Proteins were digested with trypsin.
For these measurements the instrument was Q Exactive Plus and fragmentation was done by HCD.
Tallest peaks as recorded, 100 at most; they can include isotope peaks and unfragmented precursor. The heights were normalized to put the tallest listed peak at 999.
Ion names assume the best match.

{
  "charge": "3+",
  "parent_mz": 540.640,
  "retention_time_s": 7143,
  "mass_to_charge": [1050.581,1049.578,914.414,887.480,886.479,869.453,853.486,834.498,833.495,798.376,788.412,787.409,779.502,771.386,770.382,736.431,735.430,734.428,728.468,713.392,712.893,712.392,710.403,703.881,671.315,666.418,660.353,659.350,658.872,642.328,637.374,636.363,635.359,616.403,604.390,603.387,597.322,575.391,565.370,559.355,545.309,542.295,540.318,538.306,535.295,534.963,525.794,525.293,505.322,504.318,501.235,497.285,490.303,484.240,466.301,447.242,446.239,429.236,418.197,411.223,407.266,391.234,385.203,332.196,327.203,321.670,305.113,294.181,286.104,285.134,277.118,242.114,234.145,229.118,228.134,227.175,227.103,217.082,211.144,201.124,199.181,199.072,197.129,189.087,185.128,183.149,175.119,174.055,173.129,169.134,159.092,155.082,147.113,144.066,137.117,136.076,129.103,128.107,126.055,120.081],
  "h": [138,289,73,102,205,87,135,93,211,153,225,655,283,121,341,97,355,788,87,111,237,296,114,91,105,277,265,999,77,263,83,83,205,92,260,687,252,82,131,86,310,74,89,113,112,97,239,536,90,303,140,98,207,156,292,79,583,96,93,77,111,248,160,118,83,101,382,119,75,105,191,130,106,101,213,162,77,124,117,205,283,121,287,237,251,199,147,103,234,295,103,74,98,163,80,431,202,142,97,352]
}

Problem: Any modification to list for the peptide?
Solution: Yes, specifically a heavy SILAC label on R14.

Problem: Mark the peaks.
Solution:
y1: 185.128
y2: 332.196
y3: 446.239
y4: 545.309
y5: 659.350
y6: 787.409
y7: 886.479
y12^2: 712.392
b2: 197.129
b3: 294.181
b4: 391.234
b5: 490.303
b6: 603.387
b7: 734.428
b8: 833.495
y5-17: 642.328
y6-17: 770.382
y7-17: 869.453
y12-17^2: 703.881
a2: 169.134
a6: 575.391
parent-17^3: 534.963
int VQ: 228.134
int PPVI: 407.266
int PPPVI: 504.318
int PPVIM: 538.306
int PVIMV: 540.318
int PPPVIM: 635.359
int PPVIMV: 637.374
imm. F: 120.081
y3+i: 447.242
int PPPVI+i: 505.322
parent-17^3+i: 535.295
b6+i: 604.390
int PPPVIM+i: 636.363
y5+i: 660.353
y12^2+i: 712.893
y12^2+2i: 713.392
b7+i: 735.430
b7+2i: 736.431
y6-17+i: 771.386
y6+i: 788.412
b8+i: 834.498
y7+i: 887.480

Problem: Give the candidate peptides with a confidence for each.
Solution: VPPPVIMVQNVNFR[+10.0083]
Match probability: 0.95